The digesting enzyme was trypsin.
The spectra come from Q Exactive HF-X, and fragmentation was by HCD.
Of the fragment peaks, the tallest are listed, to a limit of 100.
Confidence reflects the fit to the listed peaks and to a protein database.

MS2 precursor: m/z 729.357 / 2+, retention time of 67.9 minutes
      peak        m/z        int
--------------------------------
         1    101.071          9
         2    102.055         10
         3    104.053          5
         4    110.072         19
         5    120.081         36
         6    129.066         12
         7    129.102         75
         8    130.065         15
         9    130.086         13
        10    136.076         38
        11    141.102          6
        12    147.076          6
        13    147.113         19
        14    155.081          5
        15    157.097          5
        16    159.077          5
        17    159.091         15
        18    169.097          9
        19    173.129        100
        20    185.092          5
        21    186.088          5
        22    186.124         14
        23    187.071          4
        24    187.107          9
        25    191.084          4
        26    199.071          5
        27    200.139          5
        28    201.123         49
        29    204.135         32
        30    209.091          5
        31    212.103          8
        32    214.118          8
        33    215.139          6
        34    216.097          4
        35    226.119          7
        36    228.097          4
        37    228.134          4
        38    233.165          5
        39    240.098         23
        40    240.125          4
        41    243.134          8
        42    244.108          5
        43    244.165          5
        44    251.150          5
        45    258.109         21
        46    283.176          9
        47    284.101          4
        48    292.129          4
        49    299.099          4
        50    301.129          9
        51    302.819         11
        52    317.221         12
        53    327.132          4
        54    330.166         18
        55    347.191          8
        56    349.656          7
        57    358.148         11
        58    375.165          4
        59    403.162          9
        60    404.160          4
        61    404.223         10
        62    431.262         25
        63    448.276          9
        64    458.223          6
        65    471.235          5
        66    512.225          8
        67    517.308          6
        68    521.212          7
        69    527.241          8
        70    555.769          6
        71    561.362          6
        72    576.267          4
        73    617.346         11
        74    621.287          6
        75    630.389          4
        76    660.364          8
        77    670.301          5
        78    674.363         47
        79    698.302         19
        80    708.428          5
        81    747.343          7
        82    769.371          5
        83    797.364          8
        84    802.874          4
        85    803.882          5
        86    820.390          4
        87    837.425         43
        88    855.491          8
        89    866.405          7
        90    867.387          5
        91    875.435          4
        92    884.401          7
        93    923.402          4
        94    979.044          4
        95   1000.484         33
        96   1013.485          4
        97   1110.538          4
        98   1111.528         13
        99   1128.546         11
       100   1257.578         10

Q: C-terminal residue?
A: Lysine, written K.

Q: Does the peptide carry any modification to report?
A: None to report.

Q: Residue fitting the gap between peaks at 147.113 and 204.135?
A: The step is 57.022; glycine (G) has residue mass 57.021 and matches it.

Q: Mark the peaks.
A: y1 (147.113), y2 (204.135), y3 (317.221), y4 (431.262), y5 (617.346), y6 (674.363), y7 (837.425), y8 (1000.484), y9 (1128.546), b2 (201.123), b3 (330.166), b4 (458.223), b5 (621.287), y1-H2O (129.102), y1-NH3 (130.086), y2-H2O (186.124), y2-NH3 (187.107), y9-NH3 (1111.528), a2 (173.129), int(NI-CO) (200.139), int(LE-CO) (215.139), int(NI) (228.134), int(EQ-H2O) (240.098), int(LE) (243.134), int(GW) (244.108), int(EQ) (258.109), int(QY) (292.129), int(WN) (301.129), int(YY) (327.132), int(GWNI) (471.235), int(YGWN) (521.212), imm Q (101.071), imm E (102.055), imm Y (136.076), imm W (159.091)

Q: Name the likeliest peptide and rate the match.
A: SLEQYYGWNIGK (confident)

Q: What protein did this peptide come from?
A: YEATS domain-containing protein 2 (Yeats2, Q3TUF7), residues 1163 to 1174.

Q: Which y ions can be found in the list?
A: y1, y2, y3, y4, y5, y6, y7, y8 and y9.

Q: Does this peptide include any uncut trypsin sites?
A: None present.